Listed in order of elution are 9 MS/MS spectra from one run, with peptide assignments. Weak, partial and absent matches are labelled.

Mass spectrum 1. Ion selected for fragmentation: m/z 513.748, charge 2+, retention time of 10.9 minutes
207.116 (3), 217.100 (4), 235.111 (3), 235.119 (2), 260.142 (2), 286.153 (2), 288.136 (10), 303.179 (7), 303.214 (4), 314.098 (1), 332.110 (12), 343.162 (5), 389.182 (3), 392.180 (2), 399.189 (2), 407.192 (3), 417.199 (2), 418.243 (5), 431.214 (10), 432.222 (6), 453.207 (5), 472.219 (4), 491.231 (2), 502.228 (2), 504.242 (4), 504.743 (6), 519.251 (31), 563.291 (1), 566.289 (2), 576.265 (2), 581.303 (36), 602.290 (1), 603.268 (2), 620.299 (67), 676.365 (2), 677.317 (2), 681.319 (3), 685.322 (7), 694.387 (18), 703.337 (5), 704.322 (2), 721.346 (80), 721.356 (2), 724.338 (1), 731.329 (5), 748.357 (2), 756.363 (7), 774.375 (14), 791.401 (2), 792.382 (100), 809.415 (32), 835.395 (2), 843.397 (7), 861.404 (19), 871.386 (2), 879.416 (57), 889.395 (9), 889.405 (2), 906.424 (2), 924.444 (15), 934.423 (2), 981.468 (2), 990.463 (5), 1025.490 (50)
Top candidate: FSATTSQ[Deamidated]QR (95%)
Mods: deamidation on Q7
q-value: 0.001
Peaks accounted for: 792.382 y7+, 721.346 y6+, 620.299 y5+, 879.416 y8+, 519.251 y4+, 861.404 y8-H2O+, 774.375 y7-H2O+, 288.136 b3-H2O+, 303.179 y2+, 432.222 y3+, 504.743 precursor-H2O++, 703.337 y6-H2O+, 217.100 b2-H2O+, 407.192 b4+, 389.182 b4-H2O+, 704.322 y6-NH3+, 603.268 y5-NH3+, 286.153 y2-NH3+, 502.228 y4-NH3+, 602.290 y5-H2O+

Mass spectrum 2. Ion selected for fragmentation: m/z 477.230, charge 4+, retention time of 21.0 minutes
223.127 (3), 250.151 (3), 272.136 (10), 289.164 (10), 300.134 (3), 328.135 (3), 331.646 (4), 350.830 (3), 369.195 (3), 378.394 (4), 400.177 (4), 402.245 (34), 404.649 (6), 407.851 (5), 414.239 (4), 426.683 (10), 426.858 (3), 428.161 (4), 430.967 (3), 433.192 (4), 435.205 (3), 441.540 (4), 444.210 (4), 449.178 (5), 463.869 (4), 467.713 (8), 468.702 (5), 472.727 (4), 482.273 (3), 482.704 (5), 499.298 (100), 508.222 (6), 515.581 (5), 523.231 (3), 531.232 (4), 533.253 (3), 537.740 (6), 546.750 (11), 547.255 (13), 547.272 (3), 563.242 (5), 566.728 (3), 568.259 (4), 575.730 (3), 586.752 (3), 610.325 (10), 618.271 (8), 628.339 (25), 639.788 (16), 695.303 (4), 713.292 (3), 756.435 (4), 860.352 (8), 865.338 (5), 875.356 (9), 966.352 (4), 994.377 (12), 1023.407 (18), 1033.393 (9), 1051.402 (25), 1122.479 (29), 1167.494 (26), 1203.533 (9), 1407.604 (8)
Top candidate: GESAPAVATGDGVKEPLNR + a calcium ion in place of two protons (+37.947 Da) (site open) (40%); other (60%)
Peaks accounted for: 499.298 y4+, 402.245 y3+, 1051.402 b12+, 628.339 y5+, 1023.407 a12+, 639.788 b14++, 994.377 b11+, 610.325 y5-H2O+, 272.136 y2-NH3+, 289.164 y2+, 1033.393 b12-H2O+, 1407.604 b15+, 756.435 y6+, 472.727 precursor-H2O++++, 695.303 b15-H2O++, 533.253 y9++, 482.273 y4-NH3+, 250.151 y4++

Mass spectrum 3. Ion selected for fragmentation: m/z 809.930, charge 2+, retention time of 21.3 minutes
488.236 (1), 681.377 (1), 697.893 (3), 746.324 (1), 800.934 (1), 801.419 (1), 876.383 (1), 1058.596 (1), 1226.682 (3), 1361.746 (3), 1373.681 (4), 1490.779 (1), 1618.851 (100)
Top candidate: GAESH[Carbamidomethyl]HTVVLIDGVK (20%); GAESHH[Carbamidomethyl]TVVLIDGVK (20%); other (60%)
Same sequence; the site is what is uncertain.
Peaks accounted for, taking the likeliest candidate: 1618.851 precursor+, 1373.681 b13+, 1361.746 y12+, 876.383 b8+, 681.377 y12++, 800.934 precursor-H2O++, 1490.779 y13+, 488.236 b9++, 801.419 precursor-NH3++

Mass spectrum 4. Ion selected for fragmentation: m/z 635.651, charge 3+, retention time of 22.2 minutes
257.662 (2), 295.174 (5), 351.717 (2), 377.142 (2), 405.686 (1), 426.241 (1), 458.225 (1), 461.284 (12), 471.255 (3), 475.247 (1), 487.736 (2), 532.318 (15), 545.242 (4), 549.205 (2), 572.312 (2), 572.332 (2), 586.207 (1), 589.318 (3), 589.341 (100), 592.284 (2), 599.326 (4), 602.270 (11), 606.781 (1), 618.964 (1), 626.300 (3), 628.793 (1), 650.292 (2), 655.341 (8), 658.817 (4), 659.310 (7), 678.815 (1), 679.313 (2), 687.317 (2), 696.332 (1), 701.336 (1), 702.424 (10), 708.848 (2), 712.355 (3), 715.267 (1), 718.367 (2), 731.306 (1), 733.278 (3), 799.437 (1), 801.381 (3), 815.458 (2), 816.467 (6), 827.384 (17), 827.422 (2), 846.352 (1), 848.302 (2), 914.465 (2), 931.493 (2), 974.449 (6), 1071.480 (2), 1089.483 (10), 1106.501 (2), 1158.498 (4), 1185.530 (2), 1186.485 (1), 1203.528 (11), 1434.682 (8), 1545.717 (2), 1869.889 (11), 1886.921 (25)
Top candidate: KLNDPSGDFDNLGATK[Carbamidomethyl]R (70%); other (30%)
Peaks accounted for: 589.341 y5+, 827.384 b8+, 532.318 y4+, 461.284 y3+, 1203.528 b11+, 602.270 b11++, 702.424 y6+, 1089.483 b10+, 1434.682 y13+, 655.341 b6+, 974.449 b9+, 816.467 y7+, 295.174 y5++, 658.817 b12++, 545.242 b10++, 471.255 b4+, 712.355 b7+, 914.465 y8-NH3+, 931.493 y8+, 687.317 b13++, 1071.480 b10-H2O+, 1185.530 b11-H2O+, 1545.717 b15+, 708.848 y13-H2O++, 572.312 y5-NH3+, 351.717 y6++, 650.292 b12-NH3++, 679.313 b13-NH3++ iso1, 257.662 y4-H2O++, 487.736 b9++, 377.142 int(FDN), 678.815 b13-NH3++, 1186.485 b11-NH3+, 405.686 b8-NH3++, 799.437 y7-NH3+

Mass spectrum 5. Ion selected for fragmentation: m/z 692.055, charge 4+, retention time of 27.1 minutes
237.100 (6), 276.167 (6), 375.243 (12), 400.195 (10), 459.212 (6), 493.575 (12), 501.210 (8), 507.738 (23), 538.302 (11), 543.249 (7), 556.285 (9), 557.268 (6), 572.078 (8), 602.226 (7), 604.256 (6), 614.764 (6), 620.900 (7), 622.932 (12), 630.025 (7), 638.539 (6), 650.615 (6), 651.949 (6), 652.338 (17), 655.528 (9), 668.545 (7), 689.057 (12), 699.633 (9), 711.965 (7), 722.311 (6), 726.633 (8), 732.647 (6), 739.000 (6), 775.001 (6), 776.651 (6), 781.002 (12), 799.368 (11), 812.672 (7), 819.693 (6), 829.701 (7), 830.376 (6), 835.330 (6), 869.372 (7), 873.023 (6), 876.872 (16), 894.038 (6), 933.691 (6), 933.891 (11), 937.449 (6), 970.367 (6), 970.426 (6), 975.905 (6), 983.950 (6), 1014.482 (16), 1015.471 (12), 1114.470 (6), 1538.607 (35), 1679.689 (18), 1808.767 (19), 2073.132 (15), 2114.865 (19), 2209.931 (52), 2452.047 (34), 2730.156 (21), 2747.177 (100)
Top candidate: VDVNQGTTDVDSPTAAAAGGTM[Oxidation]NYVTR, carrying a calcium ion in place of two protons (+37.947 Da) at an undetermined site (40%); other (60%)
Peaks accounted for: 2209.931 y22+, 1538.607 b15+, 2452.047 y24+, 507.738 y9++, 1808.767 b19+, 652.338 y5+, 1014.482 y9+, 538.302 y4+, 799.368 y6+, 400.195 y6++, 543.249 y10++, 276.167 y2+, 975.905 y19++

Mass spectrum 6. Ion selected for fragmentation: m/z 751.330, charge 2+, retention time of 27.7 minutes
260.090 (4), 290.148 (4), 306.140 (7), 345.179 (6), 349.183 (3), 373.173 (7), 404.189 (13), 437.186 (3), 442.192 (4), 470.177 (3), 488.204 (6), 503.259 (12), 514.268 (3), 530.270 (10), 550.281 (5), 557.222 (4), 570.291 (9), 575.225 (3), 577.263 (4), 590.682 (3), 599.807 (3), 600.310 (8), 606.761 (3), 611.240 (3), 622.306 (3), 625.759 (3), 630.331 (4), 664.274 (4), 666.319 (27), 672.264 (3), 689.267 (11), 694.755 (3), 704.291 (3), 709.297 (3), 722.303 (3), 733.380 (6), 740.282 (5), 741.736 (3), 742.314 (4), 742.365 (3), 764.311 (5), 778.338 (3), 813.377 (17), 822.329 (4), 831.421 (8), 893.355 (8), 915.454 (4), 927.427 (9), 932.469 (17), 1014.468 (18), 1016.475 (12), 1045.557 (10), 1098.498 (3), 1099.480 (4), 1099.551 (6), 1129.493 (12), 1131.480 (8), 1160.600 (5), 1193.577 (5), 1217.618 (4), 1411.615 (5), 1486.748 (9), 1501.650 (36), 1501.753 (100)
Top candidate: SGDLDSNFYVNN[Deamidated]R (95%)
Mods: deamidation on N12
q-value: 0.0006
Peaks accounted for: 1501.650 precursor+, 666.319 y5+, 1014.468 y8+, 813.377 y6+, 404.189 y3+, 503.259 y4+, 1129.493 y9+, 689.267 b7+, 927.427 y7+, 373.173 b4+, 488.204 b5+, 345.179 a4+, 290.148 y2+, 742.314 precursor-H2O++, 557.222 b6-H2O+, 260.090 b3+, 575.225 b6+

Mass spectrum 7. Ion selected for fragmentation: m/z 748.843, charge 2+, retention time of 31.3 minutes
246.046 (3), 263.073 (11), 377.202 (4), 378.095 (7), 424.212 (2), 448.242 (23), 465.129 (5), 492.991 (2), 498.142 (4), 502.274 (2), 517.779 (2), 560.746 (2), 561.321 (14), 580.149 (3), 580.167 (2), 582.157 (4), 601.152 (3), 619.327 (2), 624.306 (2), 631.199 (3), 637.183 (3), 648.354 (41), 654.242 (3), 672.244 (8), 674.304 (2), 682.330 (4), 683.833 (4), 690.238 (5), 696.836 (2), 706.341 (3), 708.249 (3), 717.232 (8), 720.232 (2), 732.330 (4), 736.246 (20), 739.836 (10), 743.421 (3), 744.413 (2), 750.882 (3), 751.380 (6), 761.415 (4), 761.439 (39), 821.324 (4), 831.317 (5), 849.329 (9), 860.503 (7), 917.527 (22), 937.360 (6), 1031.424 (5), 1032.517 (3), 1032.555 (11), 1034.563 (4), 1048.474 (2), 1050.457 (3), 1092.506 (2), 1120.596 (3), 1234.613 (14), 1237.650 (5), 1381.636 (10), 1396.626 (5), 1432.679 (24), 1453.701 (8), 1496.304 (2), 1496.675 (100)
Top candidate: DM[Oxidation]N[Deamidated]SDGVISLAETK (99%)
Mods: oxidation on M2 and deamidation on N3
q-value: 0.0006
Peaks accounted for: 1496.675 precursor+, 648.354 y6+, 761.439 y7+, 448.242 y4+, 917.527 y9+, 736.246 b7+, 1234.613 y12+, 561.321 y5+, 263.073 b2+, 1032.555 y10+, 739.836 precursor-H2O++, 1381.636 y13+, 849.329 b8+, 672.244 b7-CH4SO+, 378.095 b3+, 860.503 y8+, 831.317 b8-H2O+, 465.129 b4+, 1031.424 b10-H2O+, 377.202 y3+, 682.330 y13-H2O++, 708.249 a7+, 580.149 b5+, 637.183 b6+, 743.421 y7-H2O+, 744.413 y7-NH3+

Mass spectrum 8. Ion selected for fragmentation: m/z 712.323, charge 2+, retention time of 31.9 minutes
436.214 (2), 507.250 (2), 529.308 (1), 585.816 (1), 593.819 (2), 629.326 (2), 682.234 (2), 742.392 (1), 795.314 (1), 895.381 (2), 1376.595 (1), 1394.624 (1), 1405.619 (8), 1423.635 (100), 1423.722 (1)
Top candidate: SAAALDDLPEVER with a calcium ion in place of two protons (+37.947 Da) (unlocalised) (40%); other (60%)
Peaks accounted for: 1423.635 precursor+, 682.234 b7+, 895.381 y7+, 629.326 y5+, 795.314 b8+

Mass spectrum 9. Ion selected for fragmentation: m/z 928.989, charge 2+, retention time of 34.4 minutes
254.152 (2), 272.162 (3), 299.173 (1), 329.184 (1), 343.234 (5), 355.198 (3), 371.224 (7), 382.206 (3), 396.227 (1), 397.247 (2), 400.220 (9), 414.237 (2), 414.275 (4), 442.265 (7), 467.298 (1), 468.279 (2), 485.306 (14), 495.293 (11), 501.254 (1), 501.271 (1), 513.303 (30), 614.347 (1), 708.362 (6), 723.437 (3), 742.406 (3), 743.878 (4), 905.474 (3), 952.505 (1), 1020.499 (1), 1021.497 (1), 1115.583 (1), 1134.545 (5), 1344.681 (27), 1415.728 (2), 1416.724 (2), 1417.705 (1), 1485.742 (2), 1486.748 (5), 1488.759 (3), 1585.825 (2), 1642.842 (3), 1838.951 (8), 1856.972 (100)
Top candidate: LTGVAAPINDYGAIQ[Deamidated]QPK (75%); LTGVAAPINDYGAIQQ[Deamidated]PK (25%)
Same sequence; the site is what is uncertain.
Peaks accounted for, taking the likeliest candidate: 1856.972 precursor+, 513.303 b6+, 1344.681 y12+, 485.306 a6+, 495.293 b6-H2O+, 371.224 b4+, 442.265 b5+, 708.362 y13++, 343.234 a4+, 1486.748 y14+, 1134.545 y10+, 743.878 y14++, 1642.842 y16+, 742.406 y7+, 905.474 y8+, 272.162 b3+, 355.198 y3-NH3+, 723.437 b8+, 1416.724 y13+ iso1, 1415.728 y13+, 1585.825 y15+, 254.152 b3-H2O+, 1485.742 b15+, 299.173 int(GVAA), 501.271 y4+, 614.347 y5+, 1115.583 b11+, 952.505 b10+, 329.184 int(TGVA), 1021.497 y9+ iso1, 396.227 int(APIN), 1020.499 y9+

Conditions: The analysed material came from Caulobacter vibrioides NA1000. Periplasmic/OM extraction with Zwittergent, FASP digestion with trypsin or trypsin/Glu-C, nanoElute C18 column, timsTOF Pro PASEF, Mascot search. Experimental condition: strain: NA1000; medium: PYE. The proteins underwent trypsin digestion. The spectra were recorded on timsTOF Pro.